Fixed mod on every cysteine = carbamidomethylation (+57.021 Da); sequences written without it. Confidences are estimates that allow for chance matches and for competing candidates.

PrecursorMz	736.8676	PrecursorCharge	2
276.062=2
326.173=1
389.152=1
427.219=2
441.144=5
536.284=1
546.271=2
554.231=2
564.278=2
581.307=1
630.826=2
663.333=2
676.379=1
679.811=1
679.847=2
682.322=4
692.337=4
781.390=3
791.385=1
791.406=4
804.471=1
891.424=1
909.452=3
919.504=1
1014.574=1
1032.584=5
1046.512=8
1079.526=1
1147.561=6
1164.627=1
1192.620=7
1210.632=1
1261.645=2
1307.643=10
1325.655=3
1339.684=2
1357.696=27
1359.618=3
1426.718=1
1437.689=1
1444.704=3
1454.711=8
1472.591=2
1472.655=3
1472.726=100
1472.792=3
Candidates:
1) DPLTHQVKICDF: tentative, 50%
2) DPLTHQVKLCDF: tentative, 50%
Observed mass: 1471.721 Da
Peak annotations, taking the likeliest candidate: prec 1472.726 | y11 1357.696 | b11 1307.643 | y8 1046.512 | b10 1192.620 | y9 1147.561 | y3 441.144 | b9 1032.584 | y5 682.322 | b7 791.406 | b6 692.337 | y6 781.390 | y7 909.452 | b4 427.219 | b5 564.278 | y10^2 630.826 | y11-18 1339.684 | b5-18 546.271 | y4 554.231 | a10 1164.627 | b3 326.173 | internal-PLTHQV 676.379 | a5 536.284 | internal-ICD 389.152 | b9-18 1014.574 | b8 919.504

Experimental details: Sample origin: Arabidopsis thaliana. The study maps in vitro phosphorylation sites of the Arabidopsis phosphatase BSU1 (Kelch domain, phosphatase domain and full-length protein) expressed in baculovirus-infected insect cells. The proteins were analysed alone (control) or after incubation with the GSK3 kinase BIN2 expressed in E. coli, with ATP and MgCl2. Peptides were produced with chymotrypsin as the protease.